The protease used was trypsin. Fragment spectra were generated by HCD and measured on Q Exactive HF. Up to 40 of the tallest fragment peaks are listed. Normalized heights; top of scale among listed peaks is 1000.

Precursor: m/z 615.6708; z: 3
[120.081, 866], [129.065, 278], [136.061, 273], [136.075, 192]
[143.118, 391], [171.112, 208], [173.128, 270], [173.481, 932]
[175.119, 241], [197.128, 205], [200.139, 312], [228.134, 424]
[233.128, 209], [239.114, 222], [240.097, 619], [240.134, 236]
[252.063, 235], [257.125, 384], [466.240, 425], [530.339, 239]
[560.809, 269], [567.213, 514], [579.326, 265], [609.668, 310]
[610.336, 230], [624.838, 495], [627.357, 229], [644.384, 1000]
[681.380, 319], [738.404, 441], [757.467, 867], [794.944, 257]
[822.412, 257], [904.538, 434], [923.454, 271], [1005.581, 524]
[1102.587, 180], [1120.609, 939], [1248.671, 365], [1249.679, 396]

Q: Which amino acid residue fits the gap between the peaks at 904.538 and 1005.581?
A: For a gap of 101.043, the match is threonine (T), with residue mass 101.048.

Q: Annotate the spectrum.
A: 644.384 = y_5; 1120.609 = y_9; 757.467 = y_6; 120.081 = immonium F; 240.097 = b_2-NH3; 1005.581 = y_8; 624.838 = y_10++; 738.404 = y_12++; 904.538 = y_7; 466.240 = b_4-H2O; 228.134 = IN internal; 1249.679 = y_10 iso1; 257.125 = b_2; 1248.671 = y_10; 681.380 = y_11++; 200.139 = IN-CO internal; 609.668 = precursor-H2O+++; 923.454 = b_8-H2O; 560.809 = y_9++; 579.326 = b_5-H2O; 794.944 = y_13++; 822.412 = b_7-H2O; 530.339 = y_4; 627.357 = y_5-NH3; 239.114 = b_2-H2O

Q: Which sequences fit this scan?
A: QQINIQDTFLNQVRK (99%)

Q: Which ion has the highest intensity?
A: m/z: 644.384 | Ion: y_5 | Description: the last 5 residues (NQVRK), charge 1+

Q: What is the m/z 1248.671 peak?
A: Identity of m/z 1248.671: y_10 - the last 10 residues (QDTFLNQVRK), charge 1+.

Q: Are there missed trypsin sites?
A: 1 in total, after R14.

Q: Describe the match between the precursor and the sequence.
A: The error is +0.1 ppm relative to the theoretical m/z of 615.6708.